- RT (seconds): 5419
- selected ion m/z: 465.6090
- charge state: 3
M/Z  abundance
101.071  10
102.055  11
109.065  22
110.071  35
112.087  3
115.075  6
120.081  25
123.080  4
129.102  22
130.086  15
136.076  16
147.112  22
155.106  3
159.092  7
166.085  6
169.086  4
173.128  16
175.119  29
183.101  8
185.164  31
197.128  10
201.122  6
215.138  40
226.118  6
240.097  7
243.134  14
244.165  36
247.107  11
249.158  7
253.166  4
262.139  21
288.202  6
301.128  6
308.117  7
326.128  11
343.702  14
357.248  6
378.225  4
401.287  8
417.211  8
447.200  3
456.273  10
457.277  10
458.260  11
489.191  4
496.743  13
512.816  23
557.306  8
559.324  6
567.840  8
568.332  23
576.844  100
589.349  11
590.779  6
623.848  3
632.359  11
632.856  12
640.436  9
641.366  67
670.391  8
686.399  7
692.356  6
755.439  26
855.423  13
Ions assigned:
101.07  Imm-Q
102.06  Imm-E
112.09  Imm-R-NH3
175.12  y1+
215.14  a2+
226.12  PQ internal
243.13  b2+
288.20  y2+
378.23  y6++
401.29  y3+
456.27  y7++
512.82  y8++
567.84  y9-H2O++
568.33  y9-NH3++
576.84  y9++
632.36  y10-H2O++
632.86  y10-NH3++
641.37  y10++
755.44  y6+
Putative peptide: LEQLRPQELLR, 0.99
Modifications: none
Theoretical neutral mass: 1393.8041 Da
From protein: Genetic suppressor element 1 (Gse1, Q3U3C9)
Location: 950-960
Taxon: Mus musculus
Order not fixed by the main ion series: P6-E8

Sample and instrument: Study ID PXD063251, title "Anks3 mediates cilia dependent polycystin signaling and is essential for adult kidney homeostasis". The sample originates from Mus musculus. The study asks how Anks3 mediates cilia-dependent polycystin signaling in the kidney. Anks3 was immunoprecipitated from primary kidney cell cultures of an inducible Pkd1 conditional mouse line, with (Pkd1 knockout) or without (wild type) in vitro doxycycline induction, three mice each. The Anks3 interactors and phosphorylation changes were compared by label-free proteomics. Experimental condition: strain: Pkd1 flox/flox; Pax8rtTA; TetOCre; material: primary kidney cell culture; extract: anti-Anks3 immunoprecipitate, 75 kDa gel band. Digestion protease: trypsin. Recorded on Q Exactive Plus.